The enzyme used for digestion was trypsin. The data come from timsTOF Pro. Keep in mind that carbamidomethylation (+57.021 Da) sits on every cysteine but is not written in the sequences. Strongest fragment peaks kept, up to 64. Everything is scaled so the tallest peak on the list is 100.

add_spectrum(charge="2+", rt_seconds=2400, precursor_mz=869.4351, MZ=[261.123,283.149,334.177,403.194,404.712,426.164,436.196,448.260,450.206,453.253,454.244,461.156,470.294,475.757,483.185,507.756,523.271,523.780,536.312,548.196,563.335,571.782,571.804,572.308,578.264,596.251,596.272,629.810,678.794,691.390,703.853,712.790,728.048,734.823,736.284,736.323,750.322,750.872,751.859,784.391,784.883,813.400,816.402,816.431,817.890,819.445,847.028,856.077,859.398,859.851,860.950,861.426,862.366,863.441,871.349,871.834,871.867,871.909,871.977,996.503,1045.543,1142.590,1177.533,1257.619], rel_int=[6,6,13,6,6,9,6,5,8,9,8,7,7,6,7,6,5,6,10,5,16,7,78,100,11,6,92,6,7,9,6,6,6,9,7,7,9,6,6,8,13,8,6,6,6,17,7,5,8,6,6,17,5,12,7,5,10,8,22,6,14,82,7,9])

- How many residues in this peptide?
  The peptide has 14 residues.

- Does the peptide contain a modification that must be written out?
  Modifications to report: none.

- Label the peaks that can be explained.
  y4 at 563.335, y5 at 691.390, y6 at 819.445, y8 at 1045.543, y8^2 at 523.271, y9 at 1142.590, y9^2 at 571.804, y10 at 1257.619, y12^2 at 784.391, b3 at 334.177, b5 at 596.272, b5-H2O at 578.264, internal PY at 261.123, internal YFD at 426.164, internal GYFD at 483.185, y9^2 iso1 at 572.308

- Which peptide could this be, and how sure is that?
  LGYFDPPEQQPYRK (confidence 99%)

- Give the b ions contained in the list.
  b3 and b5.

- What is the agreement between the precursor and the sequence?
  The error is +2.0 ppm relative to the theoretical m/z of 869.4334.

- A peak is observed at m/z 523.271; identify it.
  Peak at m/z 523.271, assigned y8^2: the last 8 residues (PEQQPYRK), charge 2+.

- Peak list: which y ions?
  y4, y5, y6, y8, y9, y10 and y12.